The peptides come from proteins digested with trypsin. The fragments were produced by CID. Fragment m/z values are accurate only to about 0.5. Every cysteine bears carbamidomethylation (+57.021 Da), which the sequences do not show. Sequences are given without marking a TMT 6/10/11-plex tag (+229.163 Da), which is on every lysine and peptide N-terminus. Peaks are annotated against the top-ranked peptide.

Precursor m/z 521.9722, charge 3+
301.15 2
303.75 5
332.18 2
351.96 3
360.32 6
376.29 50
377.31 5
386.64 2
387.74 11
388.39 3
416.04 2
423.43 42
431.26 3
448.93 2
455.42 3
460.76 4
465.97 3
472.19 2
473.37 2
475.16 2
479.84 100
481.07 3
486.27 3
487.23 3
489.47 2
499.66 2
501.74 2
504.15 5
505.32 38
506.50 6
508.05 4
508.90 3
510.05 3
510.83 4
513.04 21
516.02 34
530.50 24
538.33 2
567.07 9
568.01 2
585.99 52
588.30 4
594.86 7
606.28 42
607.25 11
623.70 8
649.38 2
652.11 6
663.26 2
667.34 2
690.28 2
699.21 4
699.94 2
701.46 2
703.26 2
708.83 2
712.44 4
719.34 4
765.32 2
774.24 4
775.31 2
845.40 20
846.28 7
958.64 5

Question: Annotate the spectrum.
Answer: 376.29 [y(1)], 377.31 [y(1) M+1], 387.74 [b(6)++], 423.43 [b(7)++], 431.26 [y(6)++], 479.84 [b(8)++], 505.32 [y(2)], 506.50 [y(2) M+1], 516.02 [parent-H2O+++], 530.50 [b(9)++], 567.07 [y(9)++], 585.99 [b(10)-H2O++], 588.30 [y(3)-H2O], 594.86 [b(10)++], 606.28 [y(3)], 607.25 [y(3) M+1], 719.34 [y(4)], 845.40 [b(7)], 846.28 [b(7) M+1], 958.64 [b(8)]

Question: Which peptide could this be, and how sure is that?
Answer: {"SDGTIAAITEK": "99%"}

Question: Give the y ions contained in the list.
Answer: y1, y2, y3, y4, y6 and y9.

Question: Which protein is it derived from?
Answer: Sodium- and chloride-dependent GABA transporter 3 (SLC6A11, P48066), residues 618 to 628.

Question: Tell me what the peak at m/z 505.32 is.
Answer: m/z 505.32: y(2), the last 2 residues (EK), charge 1+.